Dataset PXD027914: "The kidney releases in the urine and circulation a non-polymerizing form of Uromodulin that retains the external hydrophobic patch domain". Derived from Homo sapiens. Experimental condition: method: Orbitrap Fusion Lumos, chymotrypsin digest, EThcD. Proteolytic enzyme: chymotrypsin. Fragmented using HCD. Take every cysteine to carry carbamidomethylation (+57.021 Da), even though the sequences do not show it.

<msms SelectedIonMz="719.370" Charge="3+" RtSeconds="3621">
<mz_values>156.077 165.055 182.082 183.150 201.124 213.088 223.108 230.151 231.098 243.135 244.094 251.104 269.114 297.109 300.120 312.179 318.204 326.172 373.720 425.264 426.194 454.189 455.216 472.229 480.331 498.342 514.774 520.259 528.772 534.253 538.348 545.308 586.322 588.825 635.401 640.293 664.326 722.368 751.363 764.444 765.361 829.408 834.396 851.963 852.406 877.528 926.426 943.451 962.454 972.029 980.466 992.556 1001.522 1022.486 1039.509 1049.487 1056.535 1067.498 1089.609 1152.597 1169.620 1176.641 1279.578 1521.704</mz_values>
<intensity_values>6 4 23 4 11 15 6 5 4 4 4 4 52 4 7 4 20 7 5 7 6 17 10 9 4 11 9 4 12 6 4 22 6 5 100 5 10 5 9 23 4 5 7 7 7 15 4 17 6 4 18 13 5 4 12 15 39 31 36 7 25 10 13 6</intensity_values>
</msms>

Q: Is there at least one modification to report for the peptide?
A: Nope.

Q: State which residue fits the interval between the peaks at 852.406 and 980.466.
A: Difference 128.060, in line with glutamine (Q) (residue mass 128.059).

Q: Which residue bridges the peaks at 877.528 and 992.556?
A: The match is aspartate (D): gap 115.028, residue mass 115.027.

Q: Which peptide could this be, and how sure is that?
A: GCVHPISTQSPDLEPILRH, 0.99

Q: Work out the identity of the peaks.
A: 156.077: y1, 201.124: internal-IS, 213.088: internal-PD, 243.135: internal-LE, 300.120: internal-SPD, 312.179: y2, 318.204: y5^2, 326.172: internal-PDL, 373.720: y6-18^2, 425.264: y3, 426.194: a4, 454.189: b4, 455.216: internal-PDLE, 480.331: internal-PILR, 534.253: b10^2, 538.348: y4, 545.308: y9^2, 588.825: y10^2, 635.401: y5, 640.293: b12^2, 664.326: b6, 751.363: b7, 764.444: y6, 834.396: b8-18, 851.963: y15^2, 852.406: b8, 877.528: y7, 962.454: b9-18, 980.466: b9, 992.556: y8, 1039.509: a10, 1049.487: b10-18, 1067.498: b10, 1089.609: y9, 1176.641: y10, 1279.578: b12, 1521.704: b14

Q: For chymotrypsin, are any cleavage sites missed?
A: The peptide has 2, after L13 and L17.

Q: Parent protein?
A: Kininogen-1 (KNG1, P01042), residues 144 to 162.

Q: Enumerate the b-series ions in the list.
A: b4, b6, b7, b8, b9, b10, b12 and b14.